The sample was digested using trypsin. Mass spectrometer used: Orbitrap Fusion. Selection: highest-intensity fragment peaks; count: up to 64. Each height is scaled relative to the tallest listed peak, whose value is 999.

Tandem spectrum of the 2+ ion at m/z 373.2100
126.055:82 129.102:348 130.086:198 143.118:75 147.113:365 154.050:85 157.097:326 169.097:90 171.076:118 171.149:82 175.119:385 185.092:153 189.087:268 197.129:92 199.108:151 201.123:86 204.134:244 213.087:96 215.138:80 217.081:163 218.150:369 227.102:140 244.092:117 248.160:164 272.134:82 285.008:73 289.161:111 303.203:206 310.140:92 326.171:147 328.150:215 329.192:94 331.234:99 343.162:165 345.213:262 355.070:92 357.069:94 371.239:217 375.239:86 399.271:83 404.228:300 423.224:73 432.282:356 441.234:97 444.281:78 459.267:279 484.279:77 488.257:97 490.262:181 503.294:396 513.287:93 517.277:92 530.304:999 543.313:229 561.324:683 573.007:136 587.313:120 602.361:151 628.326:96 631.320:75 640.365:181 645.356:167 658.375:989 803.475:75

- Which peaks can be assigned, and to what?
  147.113 y1 +K, 218.150 y2 +A, 331.234 y3 +I, 432.282 y4 +T, 561.324 y5 +E, 658.375 y6 +P, 185.092 b2 +SP, 129.102 y1-H2O, 130.086 y1-NH3, 201.123 y2-NH3, 543.313 y5-H2O, 640.365 y6-H2O, 157.097 a2, 310.140 int(PET-H2O), 328.150 int(PET), 441.234 int(PETI)

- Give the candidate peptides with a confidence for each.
  #1 SPETIAK | firm, 99%

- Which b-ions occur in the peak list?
  b2.